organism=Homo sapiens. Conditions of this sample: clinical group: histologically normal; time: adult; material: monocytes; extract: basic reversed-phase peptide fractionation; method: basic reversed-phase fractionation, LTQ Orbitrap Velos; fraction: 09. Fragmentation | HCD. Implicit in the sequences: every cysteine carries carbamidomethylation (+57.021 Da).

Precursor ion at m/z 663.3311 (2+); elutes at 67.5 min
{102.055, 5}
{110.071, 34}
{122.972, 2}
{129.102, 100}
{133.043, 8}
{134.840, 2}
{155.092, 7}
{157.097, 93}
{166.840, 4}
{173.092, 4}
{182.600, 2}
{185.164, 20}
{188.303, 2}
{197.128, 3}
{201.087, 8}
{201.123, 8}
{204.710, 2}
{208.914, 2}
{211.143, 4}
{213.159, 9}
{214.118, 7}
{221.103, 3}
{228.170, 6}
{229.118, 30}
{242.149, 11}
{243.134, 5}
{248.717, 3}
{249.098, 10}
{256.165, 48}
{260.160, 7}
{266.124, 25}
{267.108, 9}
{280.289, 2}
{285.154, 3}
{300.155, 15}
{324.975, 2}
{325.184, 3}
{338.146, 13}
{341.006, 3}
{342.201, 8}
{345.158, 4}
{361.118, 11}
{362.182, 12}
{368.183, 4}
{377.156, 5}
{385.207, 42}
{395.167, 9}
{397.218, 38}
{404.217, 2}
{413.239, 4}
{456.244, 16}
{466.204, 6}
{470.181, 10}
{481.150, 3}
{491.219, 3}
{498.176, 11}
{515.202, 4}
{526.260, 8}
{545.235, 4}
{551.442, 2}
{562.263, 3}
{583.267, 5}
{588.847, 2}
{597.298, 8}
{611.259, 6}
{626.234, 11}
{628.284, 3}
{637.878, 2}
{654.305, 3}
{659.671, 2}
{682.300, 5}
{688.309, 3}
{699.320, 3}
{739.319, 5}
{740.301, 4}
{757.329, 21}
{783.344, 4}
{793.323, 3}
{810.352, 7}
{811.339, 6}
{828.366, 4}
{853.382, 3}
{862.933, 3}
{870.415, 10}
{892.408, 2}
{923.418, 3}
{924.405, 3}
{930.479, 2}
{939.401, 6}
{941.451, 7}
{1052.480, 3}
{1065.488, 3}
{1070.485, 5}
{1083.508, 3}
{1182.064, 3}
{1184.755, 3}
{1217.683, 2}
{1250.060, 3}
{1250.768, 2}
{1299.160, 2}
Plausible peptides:
* [Carbamyl]-LVEALCAEHQI (99%)
Matched intensity: 72%
Stretches of unproven order: Q10-I11
Ion assignments: 102.055: imm E | 110.071: imm H | 129.102: a1+ | 133.043: imm C(cam) | 157.097: b1+ | 173.092: internal-EA-CO | 201.087: internal-EA | 201.123: internal-VE-CO | 228.170: a2+ | 229.118: internal-VE | 242.149: y2-H2O+ | 243.134: y2-NH3+ | 249.098: internal-EH-H2O | 256.165: b2+ | 260.160: y2+ | 266.124: internal-HQ | 267.108: internal-EH | 300.155: internal-VEA | 338.146: internal-AEH | 345.158: internal-ALC | 361.118: internal-CAE | 377.156: internal-EHQ-H2O | 385.207: b3+ | 395.167: internal-EHQ | 397.218: y3+ | 413.239: internal-VEAL | 456.244: b4+ | 466.204: internal-AEHQ | 498.176: internal-CAEH | 526.260: y4+ | 597.298: y5+ | 739.319: y6-H2O+ | 740.301: y6-NH3+ | 757.329: y6+ | 853.382: y7-NH3+ | 870.415: y7+ | 941.451: y8+ | 1052.480: y9-H2O+ | 1070.485: y9+